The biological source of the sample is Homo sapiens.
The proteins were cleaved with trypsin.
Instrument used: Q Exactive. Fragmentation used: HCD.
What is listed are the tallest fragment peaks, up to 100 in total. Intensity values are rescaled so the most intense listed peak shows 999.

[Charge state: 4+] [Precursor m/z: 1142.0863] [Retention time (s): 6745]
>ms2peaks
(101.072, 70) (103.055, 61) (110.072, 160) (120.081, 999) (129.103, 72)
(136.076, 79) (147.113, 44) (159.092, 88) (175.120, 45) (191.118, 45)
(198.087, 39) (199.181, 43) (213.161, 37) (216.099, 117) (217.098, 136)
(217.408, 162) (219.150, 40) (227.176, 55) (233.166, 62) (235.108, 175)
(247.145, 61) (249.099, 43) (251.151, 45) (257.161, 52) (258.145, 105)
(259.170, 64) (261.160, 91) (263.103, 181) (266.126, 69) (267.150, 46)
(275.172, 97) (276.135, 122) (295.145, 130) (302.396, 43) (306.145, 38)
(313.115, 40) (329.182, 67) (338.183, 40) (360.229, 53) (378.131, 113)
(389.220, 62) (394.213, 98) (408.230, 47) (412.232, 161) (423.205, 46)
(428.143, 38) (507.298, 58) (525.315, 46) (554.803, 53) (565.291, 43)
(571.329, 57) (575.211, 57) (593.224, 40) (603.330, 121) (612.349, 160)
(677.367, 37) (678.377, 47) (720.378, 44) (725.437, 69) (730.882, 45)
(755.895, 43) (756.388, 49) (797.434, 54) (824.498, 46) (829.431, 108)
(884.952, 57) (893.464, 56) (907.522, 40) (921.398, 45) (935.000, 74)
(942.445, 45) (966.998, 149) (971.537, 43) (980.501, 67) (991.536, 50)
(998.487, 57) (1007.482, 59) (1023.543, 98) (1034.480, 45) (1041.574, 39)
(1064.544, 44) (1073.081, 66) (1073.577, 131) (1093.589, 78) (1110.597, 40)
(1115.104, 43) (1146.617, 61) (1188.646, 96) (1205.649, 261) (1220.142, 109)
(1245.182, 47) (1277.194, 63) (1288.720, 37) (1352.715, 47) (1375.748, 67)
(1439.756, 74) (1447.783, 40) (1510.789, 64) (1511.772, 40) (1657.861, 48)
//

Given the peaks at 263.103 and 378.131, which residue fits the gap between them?
A residue mass of 115.027, that of aspartate (D), matches the observed gap of 115.028.

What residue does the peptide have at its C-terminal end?
K, that is, lysine.

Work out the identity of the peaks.
- y1, 147.113
- y2, 275.172
- y3, 412.232
- y4, 525.315
- y5, 612.349
- y6, 725.437
- y7, 824.498
- y8, 971.537
- y9(2+), 554.803
- y10, 1205.649
- y10(2+), 603.330
- y11, 1352.715
- y12, 1439.756
- y12(2+), 720.378
- y13, 1510.789
- y13(2+), 755.895
- y14, 1657.861
- y14(2+), 829.431
- y15(2+), 893.464
- y16(2+), 966.998
- y17(2+), 1023.543
- y18(2+), 1073.081
- y19(2+), 1146.617
- y20(2+), 1220.142
- b2, 263.103
- b3, 378.131
- b6, 593.224
- b9, 921.398
- b10, 1034.480
- b18(2+), 1007.482
- y1-H2O, 129.103
- y2-H2O, 257.161
- y2-NH3, 258.145
- y10-CH4SO(2+), 571.329
- y11-CH4SO, 1288.720
- y12-CH4SO, 1375.748
- y14-CH4SO(2+), 797.434
- y15-NH3(2+), 884.952
- y16-CH4SO(2+), 935.000
- y17-CH4SO(2+), 991.536
- b6-H2O, 575.211
- b17-NH3(2+), 942.445
- b18-H2O(2+), 998.487
- a2, 235.108
- int(SQ-H2O), 198.087
- int(LL-CO), 199.181
- int(VL), 213.161
- int(SQ), 216.099
- int(FV-CO), 219.150
- int(LL), 227.176
- int(IF-CO), 233.166
- int(FV), 247.145
- int(HL), 251.151
- int(IF), 261.160
- int(QH), 266.126
- int(FF-CO), 267.150
- int(FQ), 276.135
- int(FF), 295.145
- int(FAS), 306.145
- int(SQL), 329.182
- int(HLS), 338.183
- int(FVL), 360.229
- int(LFQ), 389.220
- int(FFV), 394.213
- int(IFF), 408.230
- int(FQF), 423.205
- int(IFFV), 507.298
- int(LWQH), 565.291
- imm Q, 101.072
- imm H, 110.072
- imm F, 120.081
- imm W, 159.092
- y18(2+) M+1, 1073.577

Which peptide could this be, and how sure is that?
FDDGGTSQLLWQHLSSQLIFFVLFQFASFPHM(ox)VLSLHQK (99%)